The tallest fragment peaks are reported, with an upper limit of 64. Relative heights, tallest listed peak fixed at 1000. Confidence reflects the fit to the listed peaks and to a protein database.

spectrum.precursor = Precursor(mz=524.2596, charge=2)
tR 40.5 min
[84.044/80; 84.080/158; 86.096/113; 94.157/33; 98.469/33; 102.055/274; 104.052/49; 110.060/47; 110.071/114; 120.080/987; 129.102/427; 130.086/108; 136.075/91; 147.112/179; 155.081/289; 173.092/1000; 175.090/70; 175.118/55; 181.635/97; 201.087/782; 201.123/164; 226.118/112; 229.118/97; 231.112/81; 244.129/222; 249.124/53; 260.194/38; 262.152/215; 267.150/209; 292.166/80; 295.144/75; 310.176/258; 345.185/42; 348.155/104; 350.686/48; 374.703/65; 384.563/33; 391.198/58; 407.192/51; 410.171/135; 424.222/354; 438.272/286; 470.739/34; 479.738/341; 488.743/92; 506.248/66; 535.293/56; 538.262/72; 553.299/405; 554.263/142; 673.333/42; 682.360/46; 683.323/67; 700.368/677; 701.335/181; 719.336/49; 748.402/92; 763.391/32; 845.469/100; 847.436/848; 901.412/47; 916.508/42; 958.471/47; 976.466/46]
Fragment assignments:
  84.044 Imm-E-H2O
  84.080 Imm-K-NH3
  102.055 Imm-E
  120.080 Imm-F
  129.102 y1-H2O
  130.086 y1-NH3
  136.075 Imm-Y
  147.112 y1
  173.092 a2
  201.087 b2
  244.129 int(DK)
  267.150 int(FF-CO)
  292.166 y2-H2O
  295.144 int(FF)
  310.176 y2
  348.155 b3
  350.686 y5²⁺
  391.198 int(FDK)
  407.192 int(DKY)
  410.171 int(FFD)
  424.222 y6²⁺
  438.272 y3
  479.738 y7-H2O²⁺
  488.743 y7²⁺
  535.293 y4-H2O
  553.299 y4
  554.263 int(FDKY)
  682.360 y5-H2O
  700.368 y5
  847.436 y6
  901.412 b7
  958.471 y7-H2O
Possible identities:
- AEFFDKYK (0.99)
Formula: C51H70N10O14
Monoisotopic mass: 1046.5073 Da
Error: -2.5 ppm
Explained intensity: 77%
Cleavages seen: 7 of 7
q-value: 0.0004
Observed mass: 1046.505 Da
Residues the ladder does not order: none

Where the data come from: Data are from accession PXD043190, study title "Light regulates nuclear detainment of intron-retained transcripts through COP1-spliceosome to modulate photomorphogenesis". Sample source (organism): Arabidopsis thaliana. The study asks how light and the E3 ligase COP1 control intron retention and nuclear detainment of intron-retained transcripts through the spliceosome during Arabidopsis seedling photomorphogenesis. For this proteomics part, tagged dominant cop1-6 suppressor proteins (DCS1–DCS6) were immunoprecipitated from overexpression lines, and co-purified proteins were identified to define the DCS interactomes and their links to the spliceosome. The sample: genotype: DCS3 overexpression (HA tag); treatment: immunoprecipitation bait DCS3 (HA tag). Digest: trypsin. Which instrument and fragmentation? Orbitrap Fusion and HCD.